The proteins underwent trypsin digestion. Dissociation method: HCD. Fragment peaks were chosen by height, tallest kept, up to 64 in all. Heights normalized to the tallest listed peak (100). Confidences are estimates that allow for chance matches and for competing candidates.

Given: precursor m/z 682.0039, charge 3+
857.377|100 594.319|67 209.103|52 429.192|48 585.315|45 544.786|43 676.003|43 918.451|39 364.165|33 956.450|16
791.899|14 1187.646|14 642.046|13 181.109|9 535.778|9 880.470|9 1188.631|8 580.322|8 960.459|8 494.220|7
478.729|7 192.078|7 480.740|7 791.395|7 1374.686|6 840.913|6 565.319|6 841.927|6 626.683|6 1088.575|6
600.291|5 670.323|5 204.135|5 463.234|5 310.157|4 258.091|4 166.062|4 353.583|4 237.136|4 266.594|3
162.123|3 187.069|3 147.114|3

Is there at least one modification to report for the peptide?
Yes, the peptide bears carbamidomethylation on C12 and carbamidomethylation on C15.

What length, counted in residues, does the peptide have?
Peptide length = 17 residues.

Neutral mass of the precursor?
2042.990 Da [(m/z − 1.00728) × 3].

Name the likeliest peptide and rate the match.
AHTVRHEEKVPC[Carbamidomethyl]HVC[Carbamidomethyl]GK
Posterior probability: 0.99

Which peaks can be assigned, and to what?
857.377 [y7+], 594.319 [b10++], 209.103 [b2+], 429.192 [y7++], 585.315 [b10-H2O++], 544.786 [b9++], 676.003 [precursor-H2O+++], 918.451 [y15++], 364.165 [y3+], 956.450 [y8+], 1187.646 [b10+], 181.109 [a2+], 535.778 [b9-H2O++], 960.459 [b8+], 494.220 [int. VPC[Carbamidomethyl]H], 478.729 [y8++], 480.740 [b8++], 791.395 [b13++], 840.913 [b14++], 565.319 [b5+], 1088.575 [b9+], 600.291 [y5+], 204.135 [y2+], 463.234 [y4+], 310.157 [b3+], 258.091 [int. PC[Carbamidomethyl]], 237.136 [int. HV], 147.114 [y1+]